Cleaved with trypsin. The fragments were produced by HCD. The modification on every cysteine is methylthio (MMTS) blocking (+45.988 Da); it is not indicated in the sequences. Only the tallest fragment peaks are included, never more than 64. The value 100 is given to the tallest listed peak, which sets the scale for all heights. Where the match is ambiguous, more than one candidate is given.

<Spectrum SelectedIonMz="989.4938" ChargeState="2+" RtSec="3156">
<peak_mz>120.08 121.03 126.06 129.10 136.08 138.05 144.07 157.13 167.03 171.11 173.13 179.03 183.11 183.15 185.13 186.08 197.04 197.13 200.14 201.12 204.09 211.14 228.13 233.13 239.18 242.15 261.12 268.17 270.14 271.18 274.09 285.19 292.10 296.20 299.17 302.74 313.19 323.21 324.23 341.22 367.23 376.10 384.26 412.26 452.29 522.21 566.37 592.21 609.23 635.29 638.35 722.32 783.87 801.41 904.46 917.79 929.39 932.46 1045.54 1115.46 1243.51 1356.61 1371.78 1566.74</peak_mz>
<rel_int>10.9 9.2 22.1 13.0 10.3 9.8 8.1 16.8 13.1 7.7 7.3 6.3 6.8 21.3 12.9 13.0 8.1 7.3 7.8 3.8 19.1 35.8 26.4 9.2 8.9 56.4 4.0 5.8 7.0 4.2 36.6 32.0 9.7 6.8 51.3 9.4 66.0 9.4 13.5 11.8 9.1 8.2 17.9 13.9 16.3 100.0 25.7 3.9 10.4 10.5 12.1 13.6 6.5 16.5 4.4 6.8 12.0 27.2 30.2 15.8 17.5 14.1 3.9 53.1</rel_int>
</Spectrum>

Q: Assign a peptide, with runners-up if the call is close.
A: AIGAVPLIQGEYMIPCEK
Probability: 0.99

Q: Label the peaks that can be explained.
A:
522.21: y4
635.29: y5
929.39: y7
1115.46: y9
1243.51: y10
1356.61: y11
1566.74: y13
783.87: y13++
185.13: b2
242.15: b3
313.19: b4
412.26: b5
129.10: y1-H2O
157.13: a2
285.19: a4
384.26: a5
228.13: int(GAV)
268.17: int(AVP)
299.17: int(IQG)
324.23: int(PLI)
341.22: int(IGAV)
376.10: int(PCE)
452.29: int(PLIQ)
638.35: int(PLIQGE)
136.08: Imm-Y

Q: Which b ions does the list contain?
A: b2, b3, b4 and b5.

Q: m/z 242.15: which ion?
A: That's b3 at m/z 242.15, in other words the first 3 residues (AIG), charge 1+.